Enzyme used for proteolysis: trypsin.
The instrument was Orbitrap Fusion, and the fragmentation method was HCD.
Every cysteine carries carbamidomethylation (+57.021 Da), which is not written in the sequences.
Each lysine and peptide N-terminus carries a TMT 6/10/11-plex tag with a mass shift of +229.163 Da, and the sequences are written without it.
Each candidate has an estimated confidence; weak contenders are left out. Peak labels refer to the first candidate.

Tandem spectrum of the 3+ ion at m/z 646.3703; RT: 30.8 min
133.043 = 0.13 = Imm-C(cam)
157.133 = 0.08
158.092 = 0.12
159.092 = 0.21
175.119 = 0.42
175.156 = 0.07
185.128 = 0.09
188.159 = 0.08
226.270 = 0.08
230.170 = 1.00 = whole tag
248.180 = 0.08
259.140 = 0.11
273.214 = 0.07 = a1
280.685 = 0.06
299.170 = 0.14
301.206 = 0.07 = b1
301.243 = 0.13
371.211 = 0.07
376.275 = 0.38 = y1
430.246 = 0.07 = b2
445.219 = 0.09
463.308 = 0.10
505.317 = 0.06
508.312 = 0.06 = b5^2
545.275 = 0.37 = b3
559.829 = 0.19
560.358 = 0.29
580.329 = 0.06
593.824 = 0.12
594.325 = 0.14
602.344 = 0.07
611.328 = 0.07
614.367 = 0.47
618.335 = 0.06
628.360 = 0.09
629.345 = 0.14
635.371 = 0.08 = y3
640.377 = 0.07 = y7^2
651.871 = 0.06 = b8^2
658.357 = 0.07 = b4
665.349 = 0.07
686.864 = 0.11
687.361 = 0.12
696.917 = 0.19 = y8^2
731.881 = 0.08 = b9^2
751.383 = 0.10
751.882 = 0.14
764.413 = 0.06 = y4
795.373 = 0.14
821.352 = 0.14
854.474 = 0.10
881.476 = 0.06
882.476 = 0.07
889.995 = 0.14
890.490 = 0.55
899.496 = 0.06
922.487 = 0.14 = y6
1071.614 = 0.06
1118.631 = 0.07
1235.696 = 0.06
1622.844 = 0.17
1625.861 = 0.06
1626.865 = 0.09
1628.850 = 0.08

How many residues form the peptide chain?
11 residues long.

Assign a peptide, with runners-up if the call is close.
AEDIKGTECVK
Assignment confidence: almost certain
Could also be: none found